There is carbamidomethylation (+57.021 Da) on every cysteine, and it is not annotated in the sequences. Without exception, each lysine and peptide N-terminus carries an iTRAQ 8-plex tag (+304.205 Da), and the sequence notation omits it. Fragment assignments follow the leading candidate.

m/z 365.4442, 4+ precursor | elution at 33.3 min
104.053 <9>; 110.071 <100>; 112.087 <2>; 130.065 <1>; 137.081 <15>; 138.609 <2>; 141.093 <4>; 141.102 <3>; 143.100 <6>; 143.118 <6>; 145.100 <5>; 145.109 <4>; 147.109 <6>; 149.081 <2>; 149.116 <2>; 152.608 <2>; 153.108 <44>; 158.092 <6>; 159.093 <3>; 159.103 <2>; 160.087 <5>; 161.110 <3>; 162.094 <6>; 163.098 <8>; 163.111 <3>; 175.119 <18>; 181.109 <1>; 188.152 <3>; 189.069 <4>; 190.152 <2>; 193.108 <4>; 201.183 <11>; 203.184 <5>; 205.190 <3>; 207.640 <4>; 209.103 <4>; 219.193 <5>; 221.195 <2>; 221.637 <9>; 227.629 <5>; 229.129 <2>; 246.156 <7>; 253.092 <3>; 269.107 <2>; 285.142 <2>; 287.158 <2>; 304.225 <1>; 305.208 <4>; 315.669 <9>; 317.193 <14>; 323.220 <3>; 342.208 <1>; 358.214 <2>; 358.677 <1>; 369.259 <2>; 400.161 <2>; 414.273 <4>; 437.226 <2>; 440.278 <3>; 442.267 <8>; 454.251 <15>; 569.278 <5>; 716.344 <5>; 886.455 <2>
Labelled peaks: 175.119 y1+ +R, 246.156 y2+ +A, 317.193 y3+ +A, 159.103 y3++, 454.251 y4+ +H, 227.629 y4++, 569.278 y5+ +D, 285.142 y5++, 716.344 y6+ +F, 358.677 y6++, 886.455 y8+ +GL, 442.267 b1+ +H, 221.637 b1++, 287.158 b2++ +M, 315.669 b3++ +G, 158.092 y1-NH3+, 229.129 y2-NH3+, 437.226 y4-NH3+, 414.273 a1+, 181.109 int HA-CO, 189.069 int MG, 209.103 int HA, 253.092 int DH, 400.161 int FDH, 104.053 imm(M), 110.071 imm(H), 112.087 imm(R-NH3)
Putative peptide: HMGLFDHAAR (99%)
Modifications: only the fixed ones
Calculated monoisotopic mass: 1457.7505 Da
Matched intensity: 57%
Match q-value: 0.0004
Protein match: Isocitrate dehydrogenase [NAD] subunit alpha, mitochondrial (IDH3A, P50213)
Residues: 317-326

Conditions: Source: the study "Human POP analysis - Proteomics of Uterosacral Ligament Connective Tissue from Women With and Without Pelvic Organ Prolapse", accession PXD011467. The analysed material came from Homo sapiens. Conditions of this sample: material: uterosacral ligament connective tissue. The protease used was trypsin. Recorded on Q Exactive.